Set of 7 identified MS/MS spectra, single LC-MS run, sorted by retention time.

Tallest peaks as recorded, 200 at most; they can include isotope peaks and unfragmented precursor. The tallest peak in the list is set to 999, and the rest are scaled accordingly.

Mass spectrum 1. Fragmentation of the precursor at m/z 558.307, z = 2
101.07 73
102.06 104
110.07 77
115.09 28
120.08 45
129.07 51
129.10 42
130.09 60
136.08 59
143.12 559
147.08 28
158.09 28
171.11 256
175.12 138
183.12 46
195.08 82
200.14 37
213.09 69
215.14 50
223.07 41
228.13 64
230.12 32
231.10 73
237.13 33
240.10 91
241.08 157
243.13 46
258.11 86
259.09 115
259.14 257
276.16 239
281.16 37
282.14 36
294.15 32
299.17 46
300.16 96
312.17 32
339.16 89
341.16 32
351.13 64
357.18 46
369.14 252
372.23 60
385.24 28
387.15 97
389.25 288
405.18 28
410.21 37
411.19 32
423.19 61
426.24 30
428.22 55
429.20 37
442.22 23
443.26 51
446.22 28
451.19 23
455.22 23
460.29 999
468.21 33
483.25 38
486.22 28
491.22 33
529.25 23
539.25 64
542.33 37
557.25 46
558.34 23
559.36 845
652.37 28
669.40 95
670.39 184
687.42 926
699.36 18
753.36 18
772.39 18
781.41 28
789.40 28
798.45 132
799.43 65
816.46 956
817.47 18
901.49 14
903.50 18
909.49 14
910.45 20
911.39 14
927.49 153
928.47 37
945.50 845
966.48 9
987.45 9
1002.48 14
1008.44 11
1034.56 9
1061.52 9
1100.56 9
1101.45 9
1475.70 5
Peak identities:
460.29: y(4)
816.46: y(7)
687.42: y(6)
945.50: y(8)
143.12: a(2)
389.25: y(3)
259.14: y(2)-NH3
171.11: b(2)
369.14: internal EEQ-H2O
276.16: y(2)
670.39: y(6)-NH3
241.08: internal EE-H2O
927.49: y(8)-H2O
175.12: y(1)
798.45: y(7)-H2O
259.09: internal EE
102.06: imm E
387.15: internal EEQ
300.16: b(3)
669.40: y(6)-H2O
240.10: internal EQ-H2O
339.16: internal EQV-H2O
258.11: internal EQ
231.10: internal EE-CO
101.07: imm Q
799.43: y(7)-NH3
228.13: internal QV
539.25: b(5)-H2O
372.23: y(3)-NH3
443.26: y(4)-NH3
215.14: internal IT
243.13: internal LE
299.17: internal QVA
357.18: internal EQV
200.14: internal QV-CO
429.20: b(4)
542.33: y(5)-NH3
928.47: y(8)-NH3
282.14: b(3)-H2O
411.19: b(4)-H2O
385.24: internal VAIT
158.09: y(1)-NH3
486.22: internal EEQV
First choice: GLEEQVAITR
Certainty: 99%
Competing matches: -
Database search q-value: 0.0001; Order not fixed by the main ion series: G1-L2, Q5-V6

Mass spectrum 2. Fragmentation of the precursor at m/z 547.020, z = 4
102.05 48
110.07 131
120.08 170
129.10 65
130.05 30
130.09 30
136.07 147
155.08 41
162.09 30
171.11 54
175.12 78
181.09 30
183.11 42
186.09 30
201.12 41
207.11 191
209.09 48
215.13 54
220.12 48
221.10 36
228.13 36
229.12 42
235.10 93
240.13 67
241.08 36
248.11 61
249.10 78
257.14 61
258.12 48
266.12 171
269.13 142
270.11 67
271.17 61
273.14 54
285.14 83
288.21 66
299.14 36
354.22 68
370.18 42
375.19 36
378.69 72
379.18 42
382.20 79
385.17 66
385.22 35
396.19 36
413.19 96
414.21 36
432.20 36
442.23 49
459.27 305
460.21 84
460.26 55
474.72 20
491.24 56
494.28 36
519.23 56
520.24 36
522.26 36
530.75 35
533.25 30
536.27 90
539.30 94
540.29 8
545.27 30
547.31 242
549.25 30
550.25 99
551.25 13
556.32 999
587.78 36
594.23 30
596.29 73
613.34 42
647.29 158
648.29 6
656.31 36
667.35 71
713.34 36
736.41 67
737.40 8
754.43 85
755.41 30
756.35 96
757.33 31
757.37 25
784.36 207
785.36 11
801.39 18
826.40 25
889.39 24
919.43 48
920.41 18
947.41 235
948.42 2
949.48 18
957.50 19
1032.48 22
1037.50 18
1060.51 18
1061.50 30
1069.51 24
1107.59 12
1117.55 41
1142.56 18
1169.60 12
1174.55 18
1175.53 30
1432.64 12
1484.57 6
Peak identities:
556.32: y(5)
459.27: y(4)
947.41: b(7)
784.36: b(6)
207.11: a(2)
266.12: internal HQ
120.08: imm F
647.29: b(5)
136.07: imm Y
110.07: imm H
756.35: b(13)-NH3²⁺
539.30: y(5)-NH3
754.43: y(7)
285.14: internal FH
175.12: y(1)
736.41: y(7)-H2O
288.21: y(2)
519.23: b(4)
491.24: a(4)
171.11: internal LG
587.78: b(10)²⁺
414.21: internal HYL
385.22: y(3)-NH3
530.75: b(8)²⁺
1060.51: b(8)
1174.55: b(10)
785.36: b(6) isotope
648.29: b(5) isotope
948.42: b(7) isotope
First choice: SFFHQHYLGGQEPTPGNIR
Certainty: 99%
Competing matches: -
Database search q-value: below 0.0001; Order not fixed by the main ion series: S1-H4, Q11-E12, P13-T14, G16-N17

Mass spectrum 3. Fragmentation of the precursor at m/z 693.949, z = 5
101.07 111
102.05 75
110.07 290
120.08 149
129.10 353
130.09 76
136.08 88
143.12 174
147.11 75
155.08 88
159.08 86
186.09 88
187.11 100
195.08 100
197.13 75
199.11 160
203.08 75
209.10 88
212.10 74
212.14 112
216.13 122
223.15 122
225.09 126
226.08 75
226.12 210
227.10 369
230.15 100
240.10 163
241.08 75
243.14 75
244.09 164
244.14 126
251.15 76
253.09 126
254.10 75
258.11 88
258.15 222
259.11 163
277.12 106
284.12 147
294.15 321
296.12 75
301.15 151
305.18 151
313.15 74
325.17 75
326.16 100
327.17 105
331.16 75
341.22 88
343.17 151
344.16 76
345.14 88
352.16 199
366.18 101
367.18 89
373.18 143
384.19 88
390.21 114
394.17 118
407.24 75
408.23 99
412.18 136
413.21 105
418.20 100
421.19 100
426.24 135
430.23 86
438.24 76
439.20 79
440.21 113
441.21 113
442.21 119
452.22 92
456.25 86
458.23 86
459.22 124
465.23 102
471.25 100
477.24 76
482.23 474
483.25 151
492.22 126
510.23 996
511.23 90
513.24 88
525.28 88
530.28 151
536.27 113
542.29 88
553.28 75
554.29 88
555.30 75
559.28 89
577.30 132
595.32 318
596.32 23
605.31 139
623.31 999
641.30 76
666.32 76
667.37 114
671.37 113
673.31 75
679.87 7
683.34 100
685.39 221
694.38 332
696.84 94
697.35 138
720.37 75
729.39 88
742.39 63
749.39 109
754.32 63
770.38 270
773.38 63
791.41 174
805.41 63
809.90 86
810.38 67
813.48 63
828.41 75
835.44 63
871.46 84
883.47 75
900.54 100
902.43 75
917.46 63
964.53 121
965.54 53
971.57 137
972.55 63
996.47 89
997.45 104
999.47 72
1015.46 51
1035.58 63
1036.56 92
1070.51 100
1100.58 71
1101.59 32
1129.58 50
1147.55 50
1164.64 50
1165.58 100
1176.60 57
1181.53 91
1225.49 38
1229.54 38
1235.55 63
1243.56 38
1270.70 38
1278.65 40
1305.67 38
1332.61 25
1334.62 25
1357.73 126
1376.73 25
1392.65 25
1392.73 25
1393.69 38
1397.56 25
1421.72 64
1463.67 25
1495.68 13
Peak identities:
623.31: b(6)
510.23: b(5)
129.10: y(1)-H2O
294.15: y(2)
595.32: a(6)
110.07: imm H
258.15: b(3)
685.39: y(6)-CH4SO
352.16: internal VDH
791.41: b(8)
284.12: internal PEG
373.18: b(4)
605.31: b(6)-H2O
412.18: internal PEGQ
492.22: b(5)-H2O
1357.73: y(13)-CH4SO
459.22: internal SKDQ
964.53: y(8)
390.21: y(3)-NH3
101.07: imm Q
749.39: y(6)
366.18: internal DHI
230.15: a(3)
696.84: b(13)²⁺
511.23: b(5) isotope
559.28: b(16)³⁺
341.22: internal QVL
159.08: b(2)
430.23: y(7)-H2O²⁺
456.25: internal DQVL
809.90: b(15)²⁺
130.09: y(1)-NH3
407.24: y(3)
720.37: b(7)
102.05: imm E
147.11: y(1)
331.16: internal SKD
902.43: b(17)²⁺
313.15: internal SKD-H2O
1421.72: y(13)
773.38: b(8)-H2O
1176.60: b(11)
1147.55: y(10)-NH3
1270.70: y(12)-CH4SO
1305.67: b(12)
596.32: a(6) isotope
First choice: ASVDHIPAKEQESPEGQAAVSGLEASKDQVLM(ox)K
Certainty: 90%
Competing matches: -
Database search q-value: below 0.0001; Order not fixed by the main ion series: A1-S2, K9-Q11, P14-E15, A18-V20, S21-A25, S26-K27, D28-V30

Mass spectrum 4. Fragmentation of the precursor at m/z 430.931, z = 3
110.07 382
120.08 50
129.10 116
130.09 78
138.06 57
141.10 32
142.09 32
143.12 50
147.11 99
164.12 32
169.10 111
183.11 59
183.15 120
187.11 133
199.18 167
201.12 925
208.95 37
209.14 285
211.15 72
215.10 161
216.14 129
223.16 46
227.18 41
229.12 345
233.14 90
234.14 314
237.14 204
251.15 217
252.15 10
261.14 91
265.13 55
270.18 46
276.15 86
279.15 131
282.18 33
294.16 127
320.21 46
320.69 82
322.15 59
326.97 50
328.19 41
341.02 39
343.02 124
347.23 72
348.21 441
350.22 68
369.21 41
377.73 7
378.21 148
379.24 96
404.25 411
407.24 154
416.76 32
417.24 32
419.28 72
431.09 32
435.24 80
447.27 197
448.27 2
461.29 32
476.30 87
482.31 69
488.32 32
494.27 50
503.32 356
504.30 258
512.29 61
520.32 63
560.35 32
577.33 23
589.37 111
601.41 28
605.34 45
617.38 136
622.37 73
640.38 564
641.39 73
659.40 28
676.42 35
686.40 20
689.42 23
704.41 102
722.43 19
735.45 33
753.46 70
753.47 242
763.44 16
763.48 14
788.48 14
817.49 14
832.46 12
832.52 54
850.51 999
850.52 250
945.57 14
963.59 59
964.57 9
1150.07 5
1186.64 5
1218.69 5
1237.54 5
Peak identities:
850.51: y(8)
640.38: y(6)
348.21: internal PLH
404.25: y(4)
110.07: imm H
503.32: y(5)
234.14: y(2)
504.30: internal PLHVG
447.27: internal PLHV
215.10: b(2)
407.24: internal LHVG
617.38: internal PLHVGL
187.11: a(2)
216.14: y(2)-H2O
294.16: internal HVG
129.10: y(1)-H2O
147.11: y(1)
320.69: y(6)²⁺
130.09: y(1)-NH3
622.37: y(6)-H2O
641.39: y(6) isotope
347.23: y(3)
753.46: y(7)
482.31: y(9)²⁺
350.22: internal LHV
520.32: b(5)-H2O
963.59: y(9)
832.52: y(8)-H2O
270.18: internal VGL
328.19: b(3)
735.45: y(7)-H2O
416.76: y(8)-H2O²⁺
461.29: internal LPLH
788.48: b(7)
945.57: y(9)-H2O
448.27: internal PLHV isotope
First choice: VDLLPLHVGLSK
Certainty: 99%
Competing matches: -
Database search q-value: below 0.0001; Order not fixed by the main ion series: V1-D2

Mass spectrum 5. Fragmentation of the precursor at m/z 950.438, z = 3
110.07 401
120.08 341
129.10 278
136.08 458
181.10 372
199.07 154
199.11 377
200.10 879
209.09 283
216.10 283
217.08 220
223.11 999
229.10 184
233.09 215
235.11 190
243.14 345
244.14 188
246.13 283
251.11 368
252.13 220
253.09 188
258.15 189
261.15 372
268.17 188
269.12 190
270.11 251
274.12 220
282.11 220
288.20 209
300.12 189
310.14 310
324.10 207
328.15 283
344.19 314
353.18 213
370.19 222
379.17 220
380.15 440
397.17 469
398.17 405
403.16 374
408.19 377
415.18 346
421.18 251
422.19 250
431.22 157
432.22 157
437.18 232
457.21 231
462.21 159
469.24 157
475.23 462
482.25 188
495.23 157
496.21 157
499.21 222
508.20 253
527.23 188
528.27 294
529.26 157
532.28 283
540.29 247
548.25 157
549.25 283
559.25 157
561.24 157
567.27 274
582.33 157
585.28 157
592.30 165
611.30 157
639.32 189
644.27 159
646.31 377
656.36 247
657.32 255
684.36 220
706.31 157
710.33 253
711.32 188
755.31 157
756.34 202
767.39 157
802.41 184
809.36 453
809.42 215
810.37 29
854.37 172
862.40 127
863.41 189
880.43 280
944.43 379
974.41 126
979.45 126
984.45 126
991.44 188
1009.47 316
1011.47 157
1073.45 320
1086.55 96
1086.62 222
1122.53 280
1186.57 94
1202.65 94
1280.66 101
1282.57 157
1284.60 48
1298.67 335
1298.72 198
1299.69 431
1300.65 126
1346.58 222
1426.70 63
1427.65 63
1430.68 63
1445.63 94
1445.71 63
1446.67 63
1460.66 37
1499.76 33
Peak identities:
200.10: b(2)
136.08: imm Y
944.43: y(8)
408.19: y(3)
261.15: y(2)
1073.45: y(9)
344.19: y(3)-CH4SO
129.10: y(1)-H2O
657.32: b(6)
710.33: y(6)
1346.58: y(11)
639.32: b(6)-H2O
495.23: y(4)
755.31: y(12)²⁺
1282.57: y(11)-CH4SO
984.45: b(9)
1445.63: y(12)-CH4SO
First choice: AQIQSEPTESLGVYC(cam)LEAYNTSM(ox)NK
Certainty: 90%
Competing matches: -
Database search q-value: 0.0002; Order not fixed by the main ion series: A1-Q2, I3-E6, P7-E9, S10-V13, C15-L16, A18-Y19, N20-T21, N24-K25

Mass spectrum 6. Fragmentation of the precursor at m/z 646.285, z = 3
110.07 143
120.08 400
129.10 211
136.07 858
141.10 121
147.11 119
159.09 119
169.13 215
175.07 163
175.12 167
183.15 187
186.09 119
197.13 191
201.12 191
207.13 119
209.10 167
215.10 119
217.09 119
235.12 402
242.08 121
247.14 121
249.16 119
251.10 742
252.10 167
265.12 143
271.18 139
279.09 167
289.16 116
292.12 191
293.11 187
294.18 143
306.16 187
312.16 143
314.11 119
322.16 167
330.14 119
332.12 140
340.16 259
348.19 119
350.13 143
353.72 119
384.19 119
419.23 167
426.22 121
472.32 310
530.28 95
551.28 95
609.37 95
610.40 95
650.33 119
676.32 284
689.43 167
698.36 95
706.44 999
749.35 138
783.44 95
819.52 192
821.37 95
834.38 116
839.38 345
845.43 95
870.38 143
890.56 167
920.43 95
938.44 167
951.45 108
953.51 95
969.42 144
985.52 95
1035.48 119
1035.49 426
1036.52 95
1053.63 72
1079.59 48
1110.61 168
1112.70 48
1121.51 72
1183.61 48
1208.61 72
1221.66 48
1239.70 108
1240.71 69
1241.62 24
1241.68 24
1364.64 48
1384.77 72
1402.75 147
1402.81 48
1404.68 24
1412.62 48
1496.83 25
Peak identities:
136.07: imm Y
251.10: a(2)
1035.49: y(8)
120.08: imm F
839.38: y(6)
676.32: y(5)
938.44: y(7)
175.12: y(1)
279.09: b(2)
110.07: imm H
426.22: y(3)
289.16: y(2)
821.37: y(6)-H2O
920.43: y(7)-H2O
1412.62: y(11)
First choice: DYFVDDFPVYSYHNR
Certainty: 99%
Competing matches: -
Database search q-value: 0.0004; Order not fixed by the main ion series: D1-Y2, F3-V4, D5-F7, S11-Y12

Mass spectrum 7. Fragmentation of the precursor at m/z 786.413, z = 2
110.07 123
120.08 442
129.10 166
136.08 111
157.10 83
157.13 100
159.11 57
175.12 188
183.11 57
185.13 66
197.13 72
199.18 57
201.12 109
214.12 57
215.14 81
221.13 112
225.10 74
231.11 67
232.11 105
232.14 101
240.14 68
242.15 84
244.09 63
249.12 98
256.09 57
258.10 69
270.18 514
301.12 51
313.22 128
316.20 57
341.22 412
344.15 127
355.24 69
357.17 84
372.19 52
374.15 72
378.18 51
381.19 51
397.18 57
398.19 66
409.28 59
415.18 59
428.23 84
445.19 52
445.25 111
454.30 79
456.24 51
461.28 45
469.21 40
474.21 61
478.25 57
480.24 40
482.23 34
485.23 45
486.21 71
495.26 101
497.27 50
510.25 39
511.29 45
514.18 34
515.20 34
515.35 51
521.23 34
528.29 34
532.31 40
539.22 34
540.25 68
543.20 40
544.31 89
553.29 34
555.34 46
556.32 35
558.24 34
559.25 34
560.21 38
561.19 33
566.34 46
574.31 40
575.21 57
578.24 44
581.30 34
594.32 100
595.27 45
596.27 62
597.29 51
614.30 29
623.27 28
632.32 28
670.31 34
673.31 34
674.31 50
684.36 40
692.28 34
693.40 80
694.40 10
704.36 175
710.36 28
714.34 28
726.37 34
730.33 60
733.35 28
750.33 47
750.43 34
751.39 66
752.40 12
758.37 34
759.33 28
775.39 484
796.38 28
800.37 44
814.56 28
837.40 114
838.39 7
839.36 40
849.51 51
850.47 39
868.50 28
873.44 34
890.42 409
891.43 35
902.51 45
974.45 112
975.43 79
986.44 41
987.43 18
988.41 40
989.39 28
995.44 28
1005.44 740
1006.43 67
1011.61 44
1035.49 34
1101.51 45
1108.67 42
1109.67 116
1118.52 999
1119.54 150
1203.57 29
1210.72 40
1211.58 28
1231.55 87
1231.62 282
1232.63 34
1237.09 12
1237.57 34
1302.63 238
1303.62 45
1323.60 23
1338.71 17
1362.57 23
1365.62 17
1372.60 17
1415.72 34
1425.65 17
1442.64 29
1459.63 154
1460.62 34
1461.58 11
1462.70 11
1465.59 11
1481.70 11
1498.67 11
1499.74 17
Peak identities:
1118.52: y(10)
1005.44: y(9)
270.18: b(3)
775.39: y(7)
341.22: b(4)
890.42: y(8)
1231.62: y(11)
1302.63: y(12)
175.12: y(1)
704.36: y(6)
129.10: a(2)
313.22: a(4)
344.15: internal LDD
445.25: y(4)
232.14: y(2)
157.13: internal IA-CO
544.31: y(5)
428.23: y(4)-NH3
157.10: b(2)
454.30: b(5)
374.15: internal C(cam)VN
185.13: internal IA
1101.51: y(10)-NH3
1303.62: y(12) isotope
988.41: y(9)-NH3
850.47: b(9)-H2O
1232.63: y(11) isotope
758.37: y(7)-NH3
1415.72: y(13)
987.43: y(9)-H2O
First choice: GVIAILDDAC(cam)VNVGR
Certainty: 99%
Competing matches: -
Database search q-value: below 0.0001; Order not fixed by the main ion series: G1-V2, N12-V13

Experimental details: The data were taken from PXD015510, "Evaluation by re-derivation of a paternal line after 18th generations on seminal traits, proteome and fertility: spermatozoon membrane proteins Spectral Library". Taxon: Oryctolagus cuniculus cuniculus. Pooled sperm membrane protein extracts resolved by 1D SDS-PAGE, 5 gel slices in-gel trypsin digested; nanoLC C18 30-min gradient on TripleTOF 5600, data-dependent acquisition for SWATH spectral library. Sample details: strain: paternal line R; material: spermatozoa. Digestion enzyme: trypsin. Instrument used: TripleTOF 5600.